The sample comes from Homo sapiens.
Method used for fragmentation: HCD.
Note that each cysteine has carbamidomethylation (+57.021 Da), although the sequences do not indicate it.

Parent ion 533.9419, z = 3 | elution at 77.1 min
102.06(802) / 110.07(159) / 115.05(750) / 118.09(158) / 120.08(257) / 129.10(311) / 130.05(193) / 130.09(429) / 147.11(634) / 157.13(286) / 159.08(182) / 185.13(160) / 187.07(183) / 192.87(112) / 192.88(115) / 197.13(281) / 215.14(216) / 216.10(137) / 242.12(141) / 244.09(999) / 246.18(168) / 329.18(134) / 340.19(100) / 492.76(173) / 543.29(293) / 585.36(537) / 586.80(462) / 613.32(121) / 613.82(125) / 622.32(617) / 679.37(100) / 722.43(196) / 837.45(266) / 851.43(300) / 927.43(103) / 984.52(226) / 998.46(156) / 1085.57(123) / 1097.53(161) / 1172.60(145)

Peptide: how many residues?
Residue count: 15.

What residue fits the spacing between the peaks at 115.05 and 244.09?
The peaks are 129.04 apart, matching glutamate (E) with residue mass 129.04.

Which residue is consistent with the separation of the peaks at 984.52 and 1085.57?
The match is threonine (T): gap 101.05, residue mass 101.05.

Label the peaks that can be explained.
147.11 -> y1, 246.18 -> y2, 585.36 -> y5, 722.43 -> y6, 837.45 -> y7, 984.52 -> y8, 492.76 -> y8++, 1085.57 -> y9, 543.29 -> y9++, 1172.60 -> y10, 586.80 -> y10++, 622.32 -> y11++, 115.05 -> b2, 244.09 -> b3, 129.10 -> y1-H2O, 130.09 -> y1-NH3, 613.32 -> y11-H2O++, 216.10 -> a3, 157.13 -> IA-CO internal, 159.08 -> AS internal, 185.13 -> IA internal, 187.07 -> GE internal, 340.19 -> PEL internal, 102.06 -> immonium E, 110.07 -> immonium H, 120.08 -> immonium F, 613.82 -> y11-H2O++ iso1

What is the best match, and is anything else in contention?
1) GGEIASTFDHPELVK (99%)

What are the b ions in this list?
b2 and b3.